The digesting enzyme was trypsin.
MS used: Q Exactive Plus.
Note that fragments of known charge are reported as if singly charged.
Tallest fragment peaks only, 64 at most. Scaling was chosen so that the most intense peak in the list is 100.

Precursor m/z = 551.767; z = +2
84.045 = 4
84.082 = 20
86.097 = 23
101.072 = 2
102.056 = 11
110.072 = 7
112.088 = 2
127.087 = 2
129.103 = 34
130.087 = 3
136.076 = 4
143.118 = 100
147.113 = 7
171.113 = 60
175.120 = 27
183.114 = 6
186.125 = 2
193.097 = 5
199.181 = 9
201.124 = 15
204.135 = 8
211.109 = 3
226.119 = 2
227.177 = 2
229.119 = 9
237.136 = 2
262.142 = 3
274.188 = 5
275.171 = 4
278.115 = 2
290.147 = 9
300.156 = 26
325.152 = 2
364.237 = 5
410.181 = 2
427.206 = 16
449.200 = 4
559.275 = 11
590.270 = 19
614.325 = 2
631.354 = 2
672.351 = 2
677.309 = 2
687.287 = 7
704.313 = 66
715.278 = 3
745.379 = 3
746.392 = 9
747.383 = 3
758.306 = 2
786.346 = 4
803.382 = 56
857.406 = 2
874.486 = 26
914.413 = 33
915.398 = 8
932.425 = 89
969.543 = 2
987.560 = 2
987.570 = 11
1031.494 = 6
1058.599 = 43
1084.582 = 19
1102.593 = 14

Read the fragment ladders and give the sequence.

The precursor at m/z 551.767 with charge 2+ has a neutral mass of 1101.519 Da.

y series (read from the C-terminus; start 19.018, water plus a proton):
y1 175.120: +156.102 = R
y2 290.147: +115.027 = D
y3 427.206: +137.059 = H
y4 590.270: +163.064 = Y
y5 704.313: +114.043 = N
y6 803.382: +99.069 = V
y7 932.425: +129.043 = E
y8 1031.494: +99.069 = V
Delta mass, final y ion to intact peptide (MH+): 71.03 = A

Reading from the N-terminal end, the b series starts at a proton (1.007):
b2 171.113: +170.106 = perhaps A + V, or G + L/I (order unknown)
b3 300.156: +129.043 = E

The match is the peptide AVEVNYHDR. Its calculated mass is 1101.520 Da.

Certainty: 0.99
Ions assigned: 143.118 a2 | 932.425 y7 | 704.313 y5 | 171.113 b2 | 803.382 y6 | 914.413 y7-H2O | 175.120 y1 | 300.156 b3 | 590.270 y4 | 427.206 y3 | 201.124 int VE-CO | 102.056 Imm-E | 229.119 int VE | 290.147 y2 | 915.398 y7-NH3 | 110.072 Imm-H | 687.287 y5-NH3 | 1031.494 y8 | 136.076 Imm-Y | 84.045 Imm-E-H2O | 211.109 int VE-H2O | 112.088 Imm-R-NH3 | 410.181 y3-NH3 | 278.115 int NY